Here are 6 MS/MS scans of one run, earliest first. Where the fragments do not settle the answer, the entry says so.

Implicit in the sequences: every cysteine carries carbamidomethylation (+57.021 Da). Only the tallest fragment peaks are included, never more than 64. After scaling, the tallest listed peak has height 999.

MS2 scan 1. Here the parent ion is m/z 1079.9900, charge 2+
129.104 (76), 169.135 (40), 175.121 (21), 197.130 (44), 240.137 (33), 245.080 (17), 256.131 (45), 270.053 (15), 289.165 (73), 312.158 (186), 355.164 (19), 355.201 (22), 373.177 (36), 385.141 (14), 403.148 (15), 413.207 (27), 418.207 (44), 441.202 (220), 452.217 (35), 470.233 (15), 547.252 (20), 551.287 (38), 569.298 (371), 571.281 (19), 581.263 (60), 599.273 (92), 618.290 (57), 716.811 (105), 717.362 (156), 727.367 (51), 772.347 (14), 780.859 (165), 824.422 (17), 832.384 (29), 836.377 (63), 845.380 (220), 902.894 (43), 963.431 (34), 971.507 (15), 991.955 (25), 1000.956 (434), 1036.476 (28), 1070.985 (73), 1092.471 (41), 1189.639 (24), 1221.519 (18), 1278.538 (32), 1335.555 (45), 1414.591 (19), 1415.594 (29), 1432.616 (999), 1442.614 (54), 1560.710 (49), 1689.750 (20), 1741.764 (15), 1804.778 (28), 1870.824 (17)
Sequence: SAPVDEKPGGEEMDVAEENR
Certainty: 99%
Calculated mass: 2157.9484 Da; Taxon: Homo sapiens
Ions assigned: 1432.62 = y_13 | 1000.96 = y_18^2+ | 569.30 = int(PVDEK) | 441.20 = int(PVDE) | 845.38 = y_15^2+ | 312.16 = int(PVD) | 780.86 = y_14^2+ | 717.36 = y_6 | 716.81 = y_13^2+ | 599.27 = b_6 | 1070.99 = precursor-H2O^2+ | 289.17 = y_2 | 836.38 = y_15-H2O^2+ | 581.26 = b_6-H2O | 618.29 = y_5 | 1442.61 = b_14 | 727.37 = b_7 | 1560.71 = y_14 | 256.13 = b_3 | 1335.56 = y_12 | 197.13 = int(PV) | 418.21 = y_3 | 902.89 = y_16^2+ | 1092.47 = y_9 | 169.14 = int(PV-CO) | 373.18 = int(DEK) | 452.22 = b_5-H2O | 963.43 = y_8 | 1278.54 = y_11 | 1415.59 = y_13-NH3 | 832.38 = y_7 | 1804.78 = y_16 | 1036.48 = y_19^2+ | 991.96 = y_18-H2O^2+ | 355.20 = b_4 | 175.12 = y_1 | 1689.75 = y_15 | 547.25 = y_4 | 1414.59 = y_13-H2O | 571.28 = a_6 | 355.16 = int(DEK-H2O) | 1221.52 = y_10 | 1870.82 = b_18 | 245.08 = int(DE) | 824.42 = b_8 | 1741.76 = b_17 | 470.23 = b_5 | 772.35 = y_14-NH3^2+

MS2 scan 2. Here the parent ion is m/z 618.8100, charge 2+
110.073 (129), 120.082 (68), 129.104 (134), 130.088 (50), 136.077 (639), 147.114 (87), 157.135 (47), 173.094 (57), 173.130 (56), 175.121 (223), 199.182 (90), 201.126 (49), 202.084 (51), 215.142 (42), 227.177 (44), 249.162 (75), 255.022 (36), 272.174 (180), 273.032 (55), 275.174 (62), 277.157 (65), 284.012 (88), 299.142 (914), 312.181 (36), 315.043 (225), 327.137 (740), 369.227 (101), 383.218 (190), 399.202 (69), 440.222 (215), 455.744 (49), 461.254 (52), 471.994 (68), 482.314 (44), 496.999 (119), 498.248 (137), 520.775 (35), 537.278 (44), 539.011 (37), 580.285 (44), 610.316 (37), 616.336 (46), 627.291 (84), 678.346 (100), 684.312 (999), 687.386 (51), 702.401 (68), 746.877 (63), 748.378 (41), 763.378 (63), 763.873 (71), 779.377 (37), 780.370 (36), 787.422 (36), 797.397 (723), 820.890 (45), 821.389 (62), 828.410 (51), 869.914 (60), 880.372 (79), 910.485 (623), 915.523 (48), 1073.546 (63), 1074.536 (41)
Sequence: YYLLGEDAHR
Certainty: 99%
Calculated mass: 1235.5935 Da; Taxon: Homo sapiens
Ions assigned: 684.31 = y_6 | 299.14 = a_2 | 327.14 = b_2 | 797.40 = y_7 | 136.08 = imm. Y | 910.49 = y_8 | 175.12 = y_1 | 440.22 = b_3 | 383.22 = y_3 | 498.25 = y_4 | 110.07 = imm. H | 199.18 = int(LL-CO) | 627.29 = y_5 | 249.16 = int(YL-CO) | 399.20 = y_7^2+ | 277.16 = int(YL) | 1073.55 = y_9 | 455.74 = y_8^2+ | 227.18 = int(LL) | 537.28 = y_9^2+ | 312.18 = y_2 | 780.37 = y_7-NH3

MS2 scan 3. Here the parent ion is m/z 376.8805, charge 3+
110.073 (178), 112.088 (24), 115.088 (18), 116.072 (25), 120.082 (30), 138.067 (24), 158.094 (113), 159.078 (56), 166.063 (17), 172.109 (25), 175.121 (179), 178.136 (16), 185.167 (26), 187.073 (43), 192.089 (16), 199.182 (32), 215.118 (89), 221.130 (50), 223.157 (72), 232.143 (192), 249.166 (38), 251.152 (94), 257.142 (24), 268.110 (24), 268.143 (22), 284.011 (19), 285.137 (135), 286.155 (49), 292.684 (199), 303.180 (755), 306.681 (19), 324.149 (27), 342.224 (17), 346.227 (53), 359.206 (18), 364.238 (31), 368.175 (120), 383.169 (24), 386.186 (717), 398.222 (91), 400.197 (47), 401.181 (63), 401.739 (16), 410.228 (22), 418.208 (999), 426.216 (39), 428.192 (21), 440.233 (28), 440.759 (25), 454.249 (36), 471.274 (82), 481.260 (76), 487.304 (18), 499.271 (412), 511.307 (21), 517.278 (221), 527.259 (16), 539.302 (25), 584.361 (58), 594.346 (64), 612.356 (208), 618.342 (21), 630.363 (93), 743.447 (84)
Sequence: TFHILVDAGR
Certainty: 99%
Calculated mass: 1127.6087 Da; Taxon: Homo sapiens
Ions assigned: 418.21 = y_4 | 303.18 = y_3 | 386.19 = b_3 | 499.27 = b_4 | 517.28 = y_5 | 612.36 = b_5 | 232.14 = y_2 | 175.12 = y_1 | 110.07 = imm. H | 285.14 = int(FH) | 368.18 = b_3-H2O | 158.09 = y_1-NH3 | 251.15 = int(HI) | 630.36 = y_6 | 398.22 = int(FHI) | 215.12 = y_2-NH3 | 743.45 = y_7 | 471.27 = a_4 | 481.26 = b_4-H2O | 223.16 = int(HI-CO) | 594.35 = b_5-H2O | 401.18 = y_4-NH3 | 584.36 = a_5 | 159.08 = int(DA-CO) | 221.13 = a_2 | 286.16 = y_3-NH3 | 400.20 = y_4-H2O | 187.07 = int(DA) | 364.24 = int(HIL) | 120.08 = imm. F | 440.76 = y_8^2+ | 112.09 = imm. R-NH3 | 257.14 = int(FH-CO) | 511.31 = int(FHIL) | 306.68 = b_5^2+

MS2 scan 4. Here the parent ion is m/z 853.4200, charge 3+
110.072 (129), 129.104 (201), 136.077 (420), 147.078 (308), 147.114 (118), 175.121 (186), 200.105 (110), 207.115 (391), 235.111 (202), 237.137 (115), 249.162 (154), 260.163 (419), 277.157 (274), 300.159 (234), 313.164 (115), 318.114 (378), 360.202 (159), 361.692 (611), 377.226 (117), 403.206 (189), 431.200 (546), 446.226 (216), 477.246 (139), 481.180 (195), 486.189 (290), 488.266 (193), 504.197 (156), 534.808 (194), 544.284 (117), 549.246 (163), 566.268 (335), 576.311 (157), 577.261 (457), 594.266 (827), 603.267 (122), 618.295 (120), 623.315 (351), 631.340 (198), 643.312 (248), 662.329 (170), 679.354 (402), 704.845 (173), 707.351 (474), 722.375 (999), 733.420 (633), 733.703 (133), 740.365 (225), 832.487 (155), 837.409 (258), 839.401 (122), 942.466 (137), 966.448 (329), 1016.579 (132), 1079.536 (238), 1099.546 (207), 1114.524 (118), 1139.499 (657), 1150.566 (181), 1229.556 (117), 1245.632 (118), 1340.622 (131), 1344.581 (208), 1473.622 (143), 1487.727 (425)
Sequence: LPESPHSPATLDYALEDPHQGQR
Certainty: 90%
Calculated mass: 2557.2197 Da; Taxon: Homo sapiens
Ions assigned: 722.38 = y_6 | 361.69 = y_6^2+ | 136.08 = imm. Y | 623.32 = b_12^2+ | 966.45 = y_8 | 837.41 = y_7 | 1079.54 = y_9 | 740.37 = b_14^2+ | 488.27 = y_4 | 175.12 = y_1 | 1150.57 = y_10 | 704.85 = b_13^2+ | 360.20 = y_3 | 110.07 = imm. H | 1245.63 = b_12 | 313.16 = y_5^2+

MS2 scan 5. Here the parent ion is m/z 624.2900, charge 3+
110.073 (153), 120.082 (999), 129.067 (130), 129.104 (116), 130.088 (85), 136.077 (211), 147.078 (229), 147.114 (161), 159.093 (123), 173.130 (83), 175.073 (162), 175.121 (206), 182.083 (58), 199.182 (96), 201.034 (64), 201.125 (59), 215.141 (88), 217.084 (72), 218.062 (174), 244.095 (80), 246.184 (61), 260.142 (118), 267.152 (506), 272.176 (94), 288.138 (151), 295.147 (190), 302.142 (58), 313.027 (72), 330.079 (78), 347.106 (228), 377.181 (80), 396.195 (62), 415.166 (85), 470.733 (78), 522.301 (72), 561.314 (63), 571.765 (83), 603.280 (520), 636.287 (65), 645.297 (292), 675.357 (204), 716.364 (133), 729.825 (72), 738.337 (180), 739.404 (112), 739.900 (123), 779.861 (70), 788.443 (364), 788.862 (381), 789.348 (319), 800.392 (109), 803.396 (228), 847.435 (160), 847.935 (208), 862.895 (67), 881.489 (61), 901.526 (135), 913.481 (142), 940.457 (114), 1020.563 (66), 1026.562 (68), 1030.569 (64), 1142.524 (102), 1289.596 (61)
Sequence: FFTWFSDHSLPESDR
Certainty: 99%
Calculated mass: 1869.8322 Da; Taxon: Homo sapiens
Ions assigned: 120.08 = imm. F | 603.28 = y_5 | 267.15 = a_2 | 788.86 = y_13^2+ | 645.30 = y_11^2+ | 803.40 = y_7 | 175.12 = y_1 | 295.15 = b_2 | 738.34 = y_12^2+ | 110.07 = imm. H | 288.14 = int(TW) | 716.36 = y_6 | 159.09 = imm. W | 260.14 = int(TW-CO) | 940.46 = y_8 | 1142.52 = y_10 | 571.77 = y_10^2+ | 173.13 = int(SL-CO) | 377.18 = y_3 | 470.73 = y_8^2+ | 217.08 = int(ES) | 729.83 = y_12-NH3^2+ | 779.86 = y_13-H2O^2+ | 636.29 = y_11-H2O^2+ | 396.20 = b_3 | 1289.60 = y_11 | 201.13 = int(SL) | 302.14 = y_5^2+

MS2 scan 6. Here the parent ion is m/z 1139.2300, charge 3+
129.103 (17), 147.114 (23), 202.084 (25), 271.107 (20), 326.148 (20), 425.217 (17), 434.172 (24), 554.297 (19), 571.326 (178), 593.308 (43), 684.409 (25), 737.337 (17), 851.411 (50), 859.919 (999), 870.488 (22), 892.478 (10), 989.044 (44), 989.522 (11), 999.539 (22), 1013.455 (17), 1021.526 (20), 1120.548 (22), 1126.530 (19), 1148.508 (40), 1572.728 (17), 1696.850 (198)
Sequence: SMKEVDEQMLAIQSKNSSYFVEWIPNNVK with an M+1 precursor
Certainty: 20%
Other candidates: SMKEVDEQMLAIQ(deam)SKNSSYFVEWIPNNVK, 15%; SMKEVDEQ(deam)MLAIQSKNSSYFVEWIPNNVK, 15%; SMKEVDEQMLAIQSKN(deam)SSYFVEWIPNNVK, 5%
Ions assigned (best match): 1696.85 = y_14 | 571.33 = y_5 | 851.41 = b_15-NH3^2+ | 202.08 = int(NS) | 684.41 = y_6 | 147.11 = y_1 | 999.54 = y_8 | 870.49 = y_7 | 326.15 = int(PNN) | 554.30 = y_5-NH3 | 425.22 = int(PNNV) | 129.10 = y_1-H2O

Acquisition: Biological source: Homo sapiens. Fragmentation method: HCD.